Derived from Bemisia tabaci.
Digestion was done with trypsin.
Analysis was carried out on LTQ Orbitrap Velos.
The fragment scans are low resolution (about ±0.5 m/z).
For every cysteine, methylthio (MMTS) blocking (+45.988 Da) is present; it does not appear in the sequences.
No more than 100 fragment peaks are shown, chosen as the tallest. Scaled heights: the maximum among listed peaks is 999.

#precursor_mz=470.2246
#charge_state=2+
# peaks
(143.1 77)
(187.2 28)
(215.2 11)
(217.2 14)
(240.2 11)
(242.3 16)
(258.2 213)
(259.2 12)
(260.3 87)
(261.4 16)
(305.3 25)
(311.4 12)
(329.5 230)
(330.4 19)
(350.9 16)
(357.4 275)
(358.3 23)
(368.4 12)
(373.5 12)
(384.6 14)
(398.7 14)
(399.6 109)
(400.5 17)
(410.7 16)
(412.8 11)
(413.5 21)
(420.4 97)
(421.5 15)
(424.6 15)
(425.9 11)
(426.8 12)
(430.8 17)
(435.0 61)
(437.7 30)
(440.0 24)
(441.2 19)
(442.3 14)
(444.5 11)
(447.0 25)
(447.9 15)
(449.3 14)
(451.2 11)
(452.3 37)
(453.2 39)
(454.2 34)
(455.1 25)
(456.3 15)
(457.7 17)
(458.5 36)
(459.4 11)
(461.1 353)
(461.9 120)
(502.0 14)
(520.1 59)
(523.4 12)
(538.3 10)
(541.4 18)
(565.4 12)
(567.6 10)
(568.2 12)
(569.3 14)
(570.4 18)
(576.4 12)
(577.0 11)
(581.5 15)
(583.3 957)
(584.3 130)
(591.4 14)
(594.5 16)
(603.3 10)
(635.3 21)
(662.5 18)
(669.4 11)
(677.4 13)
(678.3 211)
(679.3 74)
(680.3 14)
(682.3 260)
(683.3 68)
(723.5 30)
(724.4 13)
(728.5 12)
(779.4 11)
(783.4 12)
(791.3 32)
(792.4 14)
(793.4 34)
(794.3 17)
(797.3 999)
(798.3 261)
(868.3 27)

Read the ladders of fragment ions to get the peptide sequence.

Precursor (2+) at m/z 470.2246: neutral mass 938.435 Da.

y ladder, starting at 19.018 for water plus a proton, read from the C-terminus:
y? 420.4: +401.4 = unidentified residues
y? 583.3: +162.9 = Y
y? 682.3: +99.0 = V
y? 797.3: +115.0 = D
y? 868.3: +71.0 = A
From the end of the y ladder to the whole peptide (MH+): 71.1 = A

From a start of one proton (1.007), the b ions read from the N-terminal end:
b2 143.1: +142.1 = tentatively A + A
b3 258.2: +115.1 = D
b? 520.1: +261.9 = unidentified residues
b? 635.3: +115.2 = D
b? 793.4: +158.1 = a gap that could be A + S, or G + T
Spacing between the final b ion and MH+ minus water: 128.0 = K/Q

Partial sequence: AADVYD[158.1](K/Q).

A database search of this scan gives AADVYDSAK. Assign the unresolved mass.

Gap 158.1 -> SA (158.069)
Its calculated mass is 938.435 Da, and the precursor gives 938.435.

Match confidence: 99%
Identified fragments:
b2: 143.1
b3: 258.2
y7^2: 399.6
y4: 420.4
y4+i: 421.5
precursor-H2O^2: 461.1
b5: 520.1
y5: 583.3
y5+i: 584.3
b6: 635.3
y6: 682.3
y6+i: 683.3
b8: 793.4
b8+i: 794.3
y7: 797.3
y7+i: 798.3
y8: 868.3